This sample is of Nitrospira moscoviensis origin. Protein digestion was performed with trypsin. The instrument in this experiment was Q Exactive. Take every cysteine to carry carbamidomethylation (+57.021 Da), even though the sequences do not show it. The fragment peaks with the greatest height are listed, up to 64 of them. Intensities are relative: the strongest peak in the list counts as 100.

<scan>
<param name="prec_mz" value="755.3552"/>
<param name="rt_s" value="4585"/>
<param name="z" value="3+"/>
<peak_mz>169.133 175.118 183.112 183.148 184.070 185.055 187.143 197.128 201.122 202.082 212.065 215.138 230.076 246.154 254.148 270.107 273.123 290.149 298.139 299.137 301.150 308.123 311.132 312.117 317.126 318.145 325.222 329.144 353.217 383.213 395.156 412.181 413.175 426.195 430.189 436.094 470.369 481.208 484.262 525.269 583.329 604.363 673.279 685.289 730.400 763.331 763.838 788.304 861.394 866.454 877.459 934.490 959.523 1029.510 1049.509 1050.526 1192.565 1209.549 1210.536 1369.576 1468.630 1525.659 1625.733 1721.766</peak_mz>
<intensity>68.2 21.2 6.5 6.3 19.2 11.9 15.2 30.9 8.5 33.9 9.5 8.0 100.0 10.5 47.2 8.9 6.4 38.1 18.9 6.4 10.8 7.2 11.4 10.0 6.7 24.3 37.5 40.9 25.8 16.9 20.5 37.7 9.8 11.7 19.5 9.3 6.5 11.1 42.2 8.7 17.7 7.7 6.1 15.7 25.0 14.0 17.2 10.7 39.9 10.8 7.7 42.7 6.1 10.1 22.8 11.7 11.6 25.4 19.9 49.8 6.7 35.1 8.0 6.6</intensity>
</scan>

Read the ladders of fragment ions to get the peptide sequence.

Precursor m/z = 755.3552, charge = 3+, neutral mass = 2263.044 Da.

y-ion series, C-terminus onward, starting at 19.018 (water plus a proton):
y1 175.118: +156.100 = R
y2 246.154: +71.036 = A
y3 383.213: +137.059 = H
y4 484.262: +101.049 = T
y5 583.329: +99.067 = V
y6 730.400: +147.071 = F
y7 877.459: +147.059 = F
y8 934.490: +57.031 = G
y9 1049.509: +115.019 = D
y10 1209.549: +160.040 = C(+57.02)
y11 1369.576: +160.027 = C(+57.02)
y12 1468.630: +99.054 = V
y13 1525.659: +57.029 = G
y15 1721.766: +196.107 = a gap that fits P + V (order open)
Intact peptide (MH+) less the final y ion: 542.29 = an open gap

The b series is read from the N-terminus and starts from a proton (1.007):
b2 230.076: +229.069 = a gap that fits D + N (order open)
b3 329.144: +99.068 = V
b4 430.189: +101.045 = T

Between the cleavages of b 430.189 and y 1721.766, by the precursor mass: 113.10 = L/I

Together the steps give {229.069}VTL{196.107}GVCCDGFFVTHAR, with each open stretch written as its mass. L = Leu or Ile.

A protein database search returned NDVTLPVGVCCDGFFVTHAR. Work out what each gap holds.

Gap 229.069 -> ND (229.070)
Gap 196.107 -> PV (196.121)
Calculated mass 2263.051 Da; observed 2263.044 Da.

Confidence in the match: 0.99
Annotation:
169.13  int. PV-CO
175.12  y(1)
183.11  int. VT-H2O
187.14  int. TL-CO
197.13  int. PV
201.12  int. VT
202.08  a(2)
212.07  b(2)-H2O
215.14  int. TL
230.08  b(2)
246.15  y(2)
254.15  int. PVG
301.15  a(3)
311.13  b(3)-H2O
312.12  b(3)-NH3
317.13  int. GVC
329.14  b(3)
353.22  int. PVGV
383.21  y(3)
412.18  b(4)-H2O
430.19  b(4)
436.09  int. CCD
484.26  y(4)
525.27  y(9)++
583.33  y(5)
673.28  int. PVGVCC
685.29  y(11)++
730.40  y(6)
763.33  y(13)++
763.84  y(13)++ isotope
861.39  y(15)++
877.46  y(7)
934.49  y(8)
1049.51  y(9)
1209.55  y(10)
1369.58  y(11)
1468.63  y(12)
1525.66  y(13)
1721.77  y(15)